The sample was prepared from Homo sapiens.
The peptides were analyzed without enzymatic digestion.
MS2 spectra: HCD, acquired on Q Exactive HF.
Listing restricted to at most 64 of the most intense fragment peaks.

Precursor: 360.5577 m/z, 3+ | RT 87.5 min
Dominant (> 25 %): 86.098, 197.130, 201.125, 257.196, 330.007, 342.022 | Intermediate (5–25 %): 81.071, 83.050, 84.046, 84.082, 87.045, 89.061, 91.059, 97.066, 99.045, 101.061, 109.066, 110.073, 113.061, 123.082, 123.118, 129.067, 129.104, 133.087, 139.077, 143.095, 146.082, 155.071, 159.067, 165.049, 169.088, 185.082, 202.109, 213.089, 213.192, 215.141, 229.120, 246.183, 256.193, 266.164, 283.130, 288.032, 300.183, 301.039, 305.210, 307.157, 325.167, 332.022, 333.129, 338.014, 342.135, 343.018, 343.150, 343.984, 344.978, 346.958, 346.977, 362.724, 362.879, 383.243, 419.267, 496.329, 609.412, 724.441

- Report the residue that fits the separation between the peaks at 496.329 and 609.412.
  They sit 113.083 apart, and that matches leucine or isoleucine (L/I) (residue mass 113.084).

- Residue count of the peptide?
  Number of residues: 9.

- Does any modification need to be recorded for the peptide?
  No, there is none to report.

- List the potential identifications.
  EILDLIHKV
Match probability: 99%

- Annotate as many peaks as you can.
  246.183 y2
383.243 y3
496.329 y4
609.412 y5
305.210 y5 2+
724.441 y6
362.724 y6 2+
419.267 y7 2+
215.141 a2
84.046 imm(E-H2O)
84.082 imm(K-NH3)
86.098 imm(L/I)
110.073 imm(H)